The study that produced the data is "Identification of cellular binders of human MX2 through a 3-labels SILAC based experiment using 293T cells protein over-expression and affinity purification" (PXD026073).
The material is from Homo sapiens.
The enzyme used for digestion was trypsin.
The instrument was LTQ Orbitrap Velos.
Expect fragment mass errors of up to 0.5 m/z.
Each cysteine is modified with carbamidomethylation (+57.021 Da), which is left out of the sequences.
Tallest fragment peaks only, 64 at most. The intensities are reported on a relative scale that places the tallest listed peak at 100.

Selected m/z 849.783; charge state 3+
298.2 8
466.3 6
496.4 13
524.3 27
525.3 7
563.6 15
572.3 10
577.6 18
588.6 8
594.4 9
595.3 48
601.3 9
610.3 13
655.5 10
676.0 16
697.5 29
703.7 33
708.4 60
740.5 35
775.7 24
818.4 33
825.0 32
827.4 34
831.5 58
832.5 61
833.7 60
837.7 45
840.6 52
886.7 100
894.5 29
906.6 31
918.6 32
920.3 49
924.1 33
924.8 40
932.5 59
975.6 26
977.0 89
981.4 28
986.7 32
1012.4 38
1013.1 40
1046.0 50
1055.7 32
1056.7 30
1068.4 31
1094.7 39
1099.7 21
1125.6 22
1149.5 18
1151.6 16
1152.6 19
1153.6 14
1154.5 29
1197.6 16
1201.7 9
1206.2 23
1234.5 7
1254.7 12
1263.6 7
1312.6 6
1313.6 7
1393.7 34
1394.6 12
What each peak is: 977.0 -> b16++, 708.4 -> y6, 920.3 -> b15++, 595.3 -> y5, 1012.4 -> b17++, 740.5 -> b6 or b12++, 827.4 -> b14++, 1393.7 -> y12, 1068.4 -> y9, 1154.5 -> b9, 894.5 -> y7, 697.5 -> y12++, 981.4 -> y8, 524.3 -> y4, 1206.2 -> y20++, 1125.6 -> b19++, 1149.5 -> y19++, 676.0 -> b11++, 1197.6 -> y10, 610.3 -> b5-NH3, 496.4 -> b8++, 1394.6 -> y12 M+1, 298.2 -> y2, 525.3 -> y4 M+1, 1234.5 -> b10-NH3
Putative peptide: K(+8)IETFLNHYPVESSWIAPELR(+10)
Match confidence: secure, 99%
Competing matches: none in contention
Modified residues: a heavy SILAC label on K1 and a heavy SILAC label on R21 | Elemental formula: C106[13C]12H177N23[15N]6O33 | Backbone bonds with an ion: 12 of 20 | Protein: ATP-dependent RNA helicase DHX30 (DHX30, Q7L2E3)